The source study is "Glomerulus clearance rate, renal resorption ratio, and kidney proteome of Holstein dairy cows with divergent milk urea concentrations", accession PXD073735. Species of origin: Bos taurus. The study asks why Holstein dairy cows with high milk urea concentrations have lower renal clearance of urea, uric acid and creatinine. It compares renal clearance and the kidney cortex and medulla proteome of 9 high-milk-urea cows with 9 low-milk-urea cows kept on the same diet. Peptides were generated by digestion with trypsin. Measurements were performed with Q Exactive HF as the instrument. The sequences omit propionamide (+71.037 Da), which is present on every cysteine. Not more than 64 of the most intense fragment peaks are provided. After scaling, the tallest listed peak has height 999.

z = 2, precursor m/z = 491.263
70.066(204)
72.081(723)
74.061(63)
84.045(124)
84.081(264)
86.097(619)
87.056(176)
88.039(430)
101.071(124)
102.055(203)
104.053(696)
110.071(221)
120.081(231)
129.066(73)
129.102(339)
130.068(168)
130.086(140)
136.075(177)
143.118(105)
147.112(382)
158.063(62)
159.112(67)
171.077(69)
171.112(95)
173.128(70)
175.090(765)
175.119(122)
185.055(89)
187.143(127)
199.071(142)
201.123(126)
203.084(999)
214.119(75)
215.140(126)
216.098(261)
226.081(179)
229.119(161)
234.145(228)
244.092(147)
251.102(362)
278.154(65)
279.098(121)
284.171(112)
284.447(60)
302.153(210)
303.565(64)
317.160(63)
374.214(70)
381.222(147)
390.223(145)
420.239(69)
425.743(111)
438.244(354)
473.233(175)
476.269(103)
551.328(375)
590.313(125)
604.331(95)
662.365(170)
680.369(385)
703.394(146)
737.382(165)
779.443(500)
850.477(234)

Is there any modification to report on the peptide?
None.

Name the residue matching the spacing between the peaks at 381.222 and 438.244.
They sit 57.022 apart, and that matches glycine (G) (residue mass 57.021).

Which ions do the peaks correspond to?
y1 147.112
y2 284.171
y3 381.222
y4 438.244
y5 551.328
y6 680.369
y7 779.443
y7(2+) 390.223
y8 850.477
y8(2+) 425.743
b2 203.084
b3 302.153
y1-H2O 129.102
y1-NH3 130.086
y6-H2O 662.365
a2 175.090
internal-AV-CO 143.118
internal-AV 171.112
internal-VE-CO 201.123
internal-VE 229.119
imm(P) 70.066
imm(V) 72.081
imm(E-H2O) 84.045
imm(K-NH3) 84.081
imm(L/I) 86.097
imm(E) 102.055
imm(M) 104.053
imm(H) 110.071

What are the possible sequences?
MAVELGPHK
Conf.: 0.99
Alternatives: none found

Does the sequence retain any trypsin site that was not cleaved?
It has none.

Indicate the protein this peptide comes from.
L-xylulose reductase (DCXR, Q1JP75), residues 163 to 171.